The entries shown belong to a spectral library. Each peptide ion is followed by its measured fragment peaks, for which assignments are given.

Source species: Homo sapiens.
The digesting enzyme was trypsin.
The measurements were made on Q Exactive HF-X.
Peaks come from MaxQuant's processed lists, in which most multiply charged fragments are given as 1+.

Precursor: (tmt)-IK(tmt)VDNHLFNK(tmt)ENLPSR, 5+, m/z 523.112
Peak: 102.06 / 0.014 immonium E
Peak: 110.07 / 1.000 immonium H
Peak: 112.09 / 0.033 immonium R-NH3
Peak: 115.09 / 0.021
Peak: 116.07 / 0.023
Peak: 120.08 / 0.200 immonium F
Peak: 136.08 / 0.024
Peak: 155.13 / 0.019
Peak: 156.12 / 0.025
Peak: 156.12 / 0.020
Peak: 157.10 / 0.017 internal PS-CO
Peak: 158.09 / 0.041 y1-NH3
Peak: 158.13 / 0.015
Peak: 158.14 / 0.024
Peak: 173.15 / 0.040
Peak: 175.12 / 0.157 y1
Peak: 175.16 / 0.015
Peak: 176.16 / 0.028
Peak: 185.09 / 0.032 internal PS
Peak: 186.15 / 0.038
Peak: 188.16 / 0.038
Peak: 190.05 / 0.096
Peak: 190.06 / 0.015
Peak: 202.12 / 0.024
Peak: 207.09 / 0.017
Peak: 217.10 / 0.017
Peak: 223.16 / 0.021
Peak: 229.17 / 0.019
Peak: 230.17 / 0.693 intact tag
Peak: 233.17 / 0.025
Peak: 235.08 / 0.040
Peak: 245.12 / 0.046 y2-NH3
Peak: 248.18 / 0.037
Peak: 252.11 / 0.025 internal NH
Peak: 262.15 / 0.017 y2
Peak: 294.22 / 0.016
Peak: 313.24 / 0.030
Peak: 315.26 / 0.062 a1
Peak: 324.17 / 0.016
Peak: 330.27 / 0.027
Peak: 342.18 / 0.123 y3-NH3
Peak: 359.20 / 0.124 y3
Peak: 376.28 / 0.114
Peak: 386.26 / 0.031
Peak: 416.23 / 0.020
Peak: 447.31 / 0.024
Peak: 457.31 / 0.024
Peak: 472.29 / 0.035 y4
Peak: 472.31 / 0.018 internal NK(tmt)
Peak: 491.81 / 0.015
Peak: 534.35 / 0.022
Peak: 543.39 / 0.047
Peak: 546.38 / 0.027
Peak: 569.31 / 0.015 y5-NH3
Peak: 572.36 / 0.041 internal K(tmt)VD
Peak: 586.33 / 0.054 y5
Peak: 601.35 / 0.033 internal NK(tmt)E
Peak: 621.38 / 0.016
Peak: 622.38 / 0.016
Peak: 672.52 / 0.038 a2
Peak: 685.44 / 0.017
Peak: 685.50 / 0.068
Peak: 686.40 / 0.018 internal K(tmt)VDN
Peak: 697.36 / 0.016 y6-H2O
Peak: 700.51 / 0.086 b2
Peak: 706.50 / 0.021
Peak: 715.38 / 0.026
Peak: 734.50 / 0.022
Peak: 748.42 / 0.023 internal FNK(tmt)E
Peak: 757.48 / 0.049
Peak: 759.49 / 0.023
Peak: 760.49 / 0.039
Peak: 771.59 / 0.043 a3
Peak: 799.58 / 0.051 b3
Peak: 816.61 / 0.042
Peak: 842.62 / 0.040
Peak: 843.56 / 0.041
Peak: 862.46 / 0.036
Peak: 871.53 / 0.026
Peak: 871.56 / 0.021
Peak: 874.53 / 0.023
Peak: 914.61 / 0.907 b4
Peak: 931.63 / 0.020
Peak: 947.55 / 0.019
Peak: 975.55 / 0.022
Peak: 980.59 / 0.027
Peak: 983.63 / 0.031
Peak: 1000.66 / 0.159 a5
Peak: 1011.63 / 0.015 b5-NH3
Peak: 1028.65 / 0.599 b5
Peak: 1029.55 / 0.021
Peak: 1045.62 / 0.023
Peak: 1072.63 / 0.019 y7
Peak: 1120.69 / 0.155
Peak: 1137.72 / 0.234 a6
Peak: 1148.69 / 0.081 b6-NH3
Peak: 1165.71 / 0.093 b6
Peak: 1186.68 / 0.049 y8
Peak: 1333.75 / 0.132 y9
Peak: 1446.83 / 0.032 y10
Chance of being right: 99%

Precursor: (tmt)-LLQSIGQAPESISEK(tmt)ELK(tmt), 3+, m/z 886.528
Peak: 101.07 / 0.043 immonium Q
Peak: 102.06 / 0.016 immonium E
Peak: 110.07 / 0.047
Peak: 120.08 / 0.031
Peak: 136.08 / 0.040
Peak: 155.13 / 0.024
Peak: 156.12 / 0.020
Peak: 158.09 / 0.025
Peak: 158.14 / 0.018
Peak: 173.13 / 0.024
Peak: 173.15 / 0.057
Peak: 175.12 / 0.102
Peak: 175.16 / 0.025
Peak: 176.16 / 0.042
Peak: 186.09 / 0.044
Peak: 186.15 / 0.031
Peak: 188.16 / 0.033
Peak: 199.11 / 0.020
Peak: 201.12 / 0.025
Peak: 227.10 / 0.044
Peak: 230.17 / 0.696 intact tag
Peak: 242.15 / 0.035
Peak: 248.18 / 0.047
Peak: 257.13 / 0.025 internal GQA
Peak: 288.20 / 0.023
Peak: 296.12 / 0.036 internal PES-H2O
Peak: 299.17 / 0.026 internal IGQ
Peak: 311.17 / 0.027 internal LQS-H2O
Peak: 313.24 / 0.017
Peak: 314.14 / 0.046 internal PES
Peak: 315.26 / 0.175 a1
Peak: 327.19 / 0.075
Peak: 329.18 / 0.036 internal LQS
Peak: 333.19 / 0.150
Peak: 343.26 / 0.387 b1
Peak: 376.28 / 0.192 y1
Peak: 386.20 / 0.016 internal QSIG
Peak: 428.34 / 0.040 a2
Peak: 456.34 / 0.265 b2
Peak: 471.18 / 0.017
Peak: 473.37 / 0.018
Peak: 489.36 / 0.110 y2
Peak: 556.40 / 0.037 a3
Peak: 584.40 / 0.228 b3
Peak: 600.39 / 0.016 y3-H2O
Peak: 618.40 / 0.074 y3
Peak: 643.44 / 0.036 a4
Peak: 654.42 / 0.027
Peak: 671.43 / 0.255 b4
Peak: 756.52 / 0.021 a5
Peak: 757.52 / 0.030
Peak: 766.51 / 0.068 b5-H2O
Peak: 784.51 / 0.069 b5
Peak: 785.52 / 0.071 b5 M+1
Peak: 787.47 / 0.038
Peak: 821.55 / 0.016
Peak: 841.54 / 0.099 b6
Peak: 858.57 / 0.039
Peak: 942.60 / 0.028
Peak: 969.60 / 0.071 b7
Peak: 970.60 / 0.115
Peak: 975.66 / 0.120 y4
Peak: 1035.62 / 0.048
Peak: 1040.63 / 0.220 b8
Peak: 1104.71 / 0.059 y5
Peak: 1129.60 / 0.021
Peak: 1191.74 / 0.228 y6
Peak: 1235.73 / 0.043
Peak: 1266.73 / 0.022 b10
Peak: 1305.83 / 0.088
Peak: 1335.75 / 0.018 b11-H2O
Peak: 1391.86 / 0.041 y8
Peak: 1392.86 / 0.120
Peak: 1461.83 / 0.125
Peak: 1521.90 / 0.025
Peak: 1532.86 / 0.040
Peak: 1600.94 / 0.033
Peak: 1618.95 / 0.496
Peak: 1689.99 / 0.156
Peak: 1717.95 / 0.030
Peak: 1720.95 / 0.018
Peak: 1801.02 / 0.020
Peak: 1818.05 / 0.027
Peak: 1857.06 / 0.019 y13-NH3
Peak: 1875.07 / 0.178
Peak: 1988.16 / 0.044
Peak: 2041.18 / 0.025
Peak: 2075.19 / 0.063
Peak: 2170.23 / 0.047
Peak: 2186.22 / 0.035
Peak: 2203.24 / 0.024
Peak: 2283.31 / 0.028
Peak: 2316.33 / 0.039
Peak: 2429.41 / 0.031
Peak: 2484.43 / 0.035
Peak: 2486.44 / 0.058
Peak: 2501.45 / 0.198
Peak: 2504.46 / 0.180
Peak: 2641.56 / 0.130
Peak: 2658.58 / 1.000
Chance of being right: 99%

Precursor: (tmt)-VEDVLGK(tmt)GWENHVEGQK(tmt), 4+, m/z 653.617
Peak: 101.07 / 0.068 immonium Q
Peak: 102.06 / 0.061 immonium E
Peak: 110.07 / 1.000 immonium H
Peak: 120.08 / 0.048
Peak: 132.08 / 0.025
Peak: 136.08 / 0.034
Peak: 156.12 / 0.026
Peak: 159.09 / 0.250 immonium W
Peak: 169.13 / 0.066
Peak: 173.15 / 0.046
Peak: 175.12 / 0.058
Peak: 176.16 / 0.036
Peak: 183.15 / 0.041
Peak: 186.09 / 0.038 internal GQ
Peak: 186.15 / 0.029
Peak: 187.07 / 0.027 internal EG
Peak: 188.16 / 0.037
Peak: 197.13 / 0.044
Peak: 201.12 / 0.030
Peak: 207.09 / 0.025
Peak: 209.14 / 0.056 internal HV-CO
Peak: 211.14 / 0.028
Peak: 216.10 / 0.048
Peak: 224.11 / 0.047 internal NH-CO
Peak: 230.10 / 0.026
Peak: 230.17 / 0.634 intact tag
Peak: 235.08 / 0.031
Peak: 237.14 / 0.033 internal HV
Peak: 248.18 / 0.051
Peak: 252.11 / 0.046 internal NH
Peak: 258.09 / 0.035
Peak: 284.16 / 0.026
Peak: 294.18 / 0.035
Peak: 301.21 / 0.030
Peak: 301.24 / 0.066 a1
Peak: 313.24 / 0.031
Peak: 329.24 / 0.087 b1
Peak: 372.13 / 0.028
Peak: 376.28 / 0.360 y1
Peak: 412.22 / 0.054
Peak: 450.25 / 0.026
Peak: 458.28 / 0.054 b2
Peak: 487.31 / 0.045 y2-NH3
Peak: 503.29 / 0.028
Peak: 504.34 / 0.052 y2
Peak: 505.32 / 0.046
Peak: 561.36 / 0.378 y3
Peak: 570.31 / 0.039
Peak: 573.31 / 0.323 b3
Peak: 587.30 / 0.027
Peak: 602.37 / 0.231
Peak: 612.35 / 0.052
Peak: 620.92 / 0.027
Peak: 640.35 / 0.094
Peak: 672.38 / 0.243 b4
Peak: 690.40 / 0.636 y4
Peak: 709.37 / 0.031
Peak: 716.42 / 0.038
Peak: 727.38 / 0.121
Peak: 785.46 / 0.036 b5
Peak: 789.47 / 0.194 y5
Peak: 808.44 / 0.029
Peak: 858.43 / 0.032
Peak: 883.47 / 0.091
Peak: 900.49 / 0.090
Peak: 926.53 / 0.057 y6
Peak: 973.50 / 0.099
Peak: 983.53 / 0.091
Peak: 993.52 / 0.049
Peak: 999.43 / 0.038
Peak: 1011.53 / 0.414
Peak: 1040.53 / 0.039
Peak: 1108.58 / 0.032
Peak: 1171.75 / 0.026 a7
Peak: 1199.74 / 0.185 b7
Peak: 1221.67 / 0.026
Peak: 1242.85 / 0.142
Peak: 1256.77 / 0.221 b8
Peak: 1414.85 / 0.140 a9
Peak: 1442.84 / 0.198 b9
Peak: 1529.81 / 0.051
Peak: 1543.89 / 0.117 a10
Peak: 1571.89 / 0.394 b10
Peak: 1588.92 / 0.053
Peak: 1640.91 / 0.053
Peak: 1657.94 / 0.132 a11
Peak: 1668.92 / 0.056 b11-NH3
Peak: 1685.93 / 0.904 b11
Peak: 1777.98 / 0.264
Peak: 1794.99 / 0.201 a12
Peak: 1805.97 / 0.102 b12-NH3
Peak: 1822.99 / 0.138 b12
Peak: 1877.04 / 0.028
Peak: 1895.14 / 0.065
Peak: 1959.16 / 0.086
Peak: 2297.42 / 0.030
Peak: 2455.33 / 0.054
Peak: 2455.56 / 0.283
Peak: 2594.43 / 0.026
Peak: 2611.69 / 0.416
Chance of being right: 99%

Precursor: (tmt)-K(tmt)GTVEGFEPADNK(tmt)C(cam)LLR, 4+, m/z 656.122
Peak: 102.06 / 0.025 immonium E
Peak: 112.09 / 0.011 immonium R-NH3
Peak: 116.07 / 0.011
Peak: 120.08 / 0.061 immonium F
Peak: 141.10 / 0.012 internal PA-CO
Peak: 155.13 / 0.010
Peak: 158.09 / 0.018 y1-NH3
Peak: 169.10 / 0.014 internal PA
Peak: 173.15 / 0.017
Peak: 175.12 / 0.156 y1
Peak: 176.16 / 0.010
Peak: 177.10 / 0.014 internal GF-CO
Peak: 205.10 / 0.011 internal GF
Peak: 230.17 / 0.147 intact tag
Peak: 271.18 / 0.014 y2-NH3
Peak: 284.13 / 0.040 internal PAD
Peak: 288.20 / 0.012 y2
Peak: 401.29 / 0.014 y3
Peak: 430.30 / 0.011
Peak: 559.43 / 0.040 a1
Peak: 561.32 / 0.021 y4
Peak: 587.43 / 0.032 b1
Peak: 616.46 / 0.012 a2
Peak: 644.45 / 0.019 b2
Peak: 701.47 / 0.028
Peak: 717.50 / 0.078 a3
Peak: 745.50 / 0.114 b3
Peak: 755.43 / 0.020 internal PADNK(tmt)
Peak: 816.44 / 0.010
Peak: 816.57 / 0.105 a4
Peak: 844.57 / 0.072 b4
Peak: 875.49 / 0.027
Peak: 877.51 / 0.013
Peak: 878.50 / 0.020
Peak: 887.46 / 0.016
Peak: 915.46 / 0.010 internal PADNK(tmt)C(cam)
Peak: 918.58 / 0.011 y5
Peak: 943.61 / 0.010
Peak: 945.62 / 0.053 a5
Peak: 973.61 / 0.156 b5
Peak: 1000.54 / 0.015
Peak: 1015.59 / 0.023 y6-NH3
Peak: 1028.54 / 0.011
Peak: 1030.63 / 0.213 b6
Peak: 1032.62 / 0.314 y6
Peak: 1141.61 / 0.011
Peak: 1147.64 / 0.024 y7
Peak: 1149.62 / 0.037
Peak: 1149.71 / 0.138 a7
Peak: 1152.62 / 0.028
Peak: 1156.63 / 0.023
Peak: 1159.61 / 0.094
Peak: 1177.70 / 0.174 b7
Peak: 1218.69 / 0.016 y8
Peak: 1278.75 / 0.094 a8
Peak: 1298.71 / 0.027 y9-NH3
Peak: 1306.74 / 0.391 b8
Peak: 1315.74 / 0.317 y9
Peak: 1403.80 / 0.024 b9
Peak: 1427.77 / 0.015
Peak: 1434.74 / 0.023
Peak: 1444.78 / 0.021 y10
Peak: 1474.84 / 0.016 b10
Peak: 1493.75 / 0.011
Peak: 1589.86 / 0.066 b11
Peak: 1592.86 / 0.015
Peak: 1648.87 / 0.073 y12
Peak: 1777.91 / 0.048 y13
Peak: 1876.98 / 0.015 y14
Peak: 2033.17 / 0.014 a13
Peak: 2035.05 / 0.028 y16
Peak: 2061.16 / 0.031 b13
Peak: 2131.18 / 0.011
Peak: 2193.20 / 0.023 a14
Peak: 2221.19 / 0.042 b14
Peak: 2236.19 / 0.011
Peak: 2289.21 / 0.028
Peak: 2307.22 / 0.072
Peak: 2313.24 / 0.056
Peak: 2335.28 / 0.026
Peak: 2392.31 / 0.027
Peak: 2421.33 / 0.023
Peak: 2448.34 / 0.080
Peak: 2464.35 / 0.185
Peak: 2466.36 / 0.437
Peak: 2494.35 / 0.019
Peak: 2530.46 / 0.017
Peak: 2577.45 / 0.056
Peak: 2604.46 / 0.082
Peak: 2621.47 / 1.000 precursor
Chance of being right: 99%